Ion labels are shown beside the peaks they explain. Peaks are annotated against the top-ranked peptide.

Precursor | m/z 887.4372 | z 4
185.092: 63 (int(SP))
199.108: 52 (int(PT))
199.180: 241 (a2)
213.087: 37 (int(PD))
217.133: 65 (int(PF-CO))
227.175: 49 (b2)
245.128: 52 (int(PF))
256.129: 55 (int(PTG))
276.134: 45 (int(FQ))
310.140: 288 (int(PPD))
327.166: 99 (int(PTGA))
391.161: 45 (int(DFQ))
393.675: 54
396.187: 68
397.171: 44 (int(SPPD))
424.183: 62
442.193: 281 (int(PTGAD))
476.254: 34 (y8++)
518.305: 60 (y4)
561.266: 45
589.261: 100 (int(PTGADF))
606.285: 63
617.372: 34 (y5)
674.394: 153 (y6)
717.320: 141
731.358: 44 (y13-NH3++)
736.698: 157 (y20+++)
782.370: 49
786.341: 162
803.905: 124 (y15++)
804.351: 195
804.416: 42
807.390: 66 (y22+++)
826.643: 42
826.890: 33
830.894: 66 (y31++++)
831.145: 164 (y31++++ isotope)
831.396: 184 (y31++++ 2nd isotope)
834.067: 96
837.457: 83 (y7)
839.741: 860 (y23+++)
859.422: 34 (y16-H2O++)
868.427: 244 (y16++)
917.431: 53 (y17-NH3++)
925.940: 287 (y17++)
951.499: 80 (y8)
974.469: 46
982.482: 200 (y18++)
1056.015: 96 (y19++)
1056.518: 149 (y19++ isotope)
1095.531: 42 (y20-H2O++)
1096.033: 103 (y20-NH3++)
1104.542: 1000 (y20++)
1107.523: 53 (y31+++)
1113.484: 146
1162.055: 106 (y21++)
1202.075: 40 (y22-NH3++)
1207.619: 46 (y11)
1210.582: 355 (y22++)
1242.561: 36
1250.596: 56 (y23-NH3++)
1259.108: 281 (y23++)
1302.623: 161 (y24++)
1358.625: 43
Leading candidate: LIPTGADFQSPPDPFIDEGARDNAANYGVQKSR
Conf.: 99%
Modifications: none
Chemical formula: C155H236N44O52
Bonds covered: 17 of 32
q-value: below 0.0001
Organism: Chaetomium thermophilum
Stretches of unproven order: P3-Q9, G19-D22, N23-A25, Q30-R33

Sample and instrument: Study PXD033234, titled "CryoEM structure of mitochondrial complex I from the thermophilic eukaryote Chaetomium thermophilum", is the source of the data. Sample species: Thermochaetoides thermophila. Experimental condition: material: purified mitochondrial complex I. Digested with trypsin. Acquisition: HCD on Orbitrap Fusion Lumos.